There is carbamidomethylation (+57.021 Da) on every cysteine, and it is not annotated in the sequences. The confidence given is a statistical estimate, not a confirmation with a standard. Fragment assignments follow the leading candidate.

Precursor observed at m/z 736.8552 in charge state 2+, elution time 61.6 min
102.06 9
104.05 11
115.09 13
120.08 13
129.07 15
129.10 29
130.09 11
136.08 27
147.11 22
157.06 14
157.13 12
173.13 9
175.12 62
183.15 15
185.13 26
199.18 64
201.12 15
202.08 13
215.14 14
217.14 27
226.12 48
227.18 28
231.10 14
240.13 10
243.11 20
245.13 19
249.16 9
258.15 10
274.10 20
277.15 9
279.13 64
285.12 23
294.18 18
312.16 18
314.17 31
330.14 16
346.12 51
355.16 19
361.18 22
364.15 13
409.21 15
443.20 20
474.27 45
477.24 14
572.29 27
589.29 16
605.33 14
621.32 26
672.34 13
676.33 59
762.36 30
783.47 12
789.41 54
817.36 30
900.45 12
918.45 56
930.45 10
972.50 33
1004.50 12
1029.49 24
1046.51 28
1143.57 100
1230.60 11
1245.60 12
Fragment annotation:
175.12,y1
361.18,y3
474.27,y4
589.29,y5
676.33,y6
789.41,y7
918.45,y8
1046.51,y9
1143.57,y10
572.29,y10(2+)
1230.60,y11
129.07,b2
243.11,b3
330.14,b4
900.45,y8-H2O
1029.49,y9-NH3
355.16,internal PQE
102.06,immonium E
Peptide: AGNSPQELSDIADR, probability 99%
Mods: none
Formula: C59H97N19O25
Precursor mass error: +3.8 ppm
Explained intensity: 38%
Bonds covered: 11 of 13
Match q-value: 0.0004
Observed mass: 1471.696 Da

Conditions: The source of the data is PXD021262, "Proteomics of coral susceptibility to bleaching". Recorded for this sample: organism: Montipora capitata; material: coral tissue and skeletal matrix. Proteins were proteolysed with trypsin. Instrument: Q Exactive, HCD.